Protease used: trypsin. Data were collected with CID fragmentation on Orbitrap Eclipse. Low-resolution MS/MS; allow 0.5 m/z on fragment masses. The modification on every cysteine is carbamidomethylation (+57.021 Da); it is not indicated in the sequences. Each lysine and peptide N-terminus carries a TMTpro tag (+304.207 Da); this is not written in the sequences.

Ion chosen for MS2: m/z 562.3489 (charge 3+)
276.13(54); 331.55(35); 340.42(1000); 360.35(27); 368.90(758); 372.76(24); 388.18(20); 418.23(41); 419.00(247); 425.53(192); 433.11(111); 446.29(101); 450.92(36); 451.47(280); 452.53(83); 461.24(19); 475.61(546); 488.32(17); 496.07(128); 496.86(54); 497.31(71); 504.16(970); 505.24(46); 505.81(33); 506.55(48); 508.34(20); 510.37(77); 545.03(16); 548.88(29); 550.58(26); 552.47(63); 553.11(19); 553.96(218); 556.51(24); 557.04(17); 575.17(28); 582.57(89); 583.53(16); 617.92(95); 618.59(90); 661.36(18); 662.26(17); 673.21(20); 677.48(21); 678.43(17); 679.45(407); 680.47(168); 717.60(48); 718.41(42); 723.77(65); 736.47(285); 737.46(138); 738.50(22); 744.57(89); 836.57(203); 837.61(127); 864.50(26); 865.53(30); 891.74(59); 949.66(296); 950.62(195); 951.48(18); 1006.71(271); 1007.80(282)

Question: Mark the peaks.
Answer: {"y(1) +K": 451.47, "y(3) +PM": 679.45, "y(3)(2+)": 340.42, "y(4) +G": 736.47, "y(4)(2+)": 368.90, "y(5)(2+) +I": 425.53, "y(7)(2+) +GL": 510.37, "b(5)": 836.57, "b(5)(2+)": 419.00, "b(6) +I": 949.66, "b(6)(2+)": 475.61, "b(7) +G": 1006.71, "b(7)(2+)": 504.16, "b(9)(2+) +PM": 617.92, "y(1)+i": 452.53, "y(3)+i": 680.47, "y(4)+i": 737.46, "b(5)+i": 837.61, "b(6)+i": 950.62}

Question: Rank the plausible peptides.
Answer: IFTGLIGPMK, probability 0.99

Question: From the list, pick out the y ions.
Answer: y1, y3, y4, y5 and y7.

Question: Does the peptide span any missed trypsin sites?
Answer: Zero.

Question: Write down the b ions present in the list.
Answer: b5, b6, b7 and b9.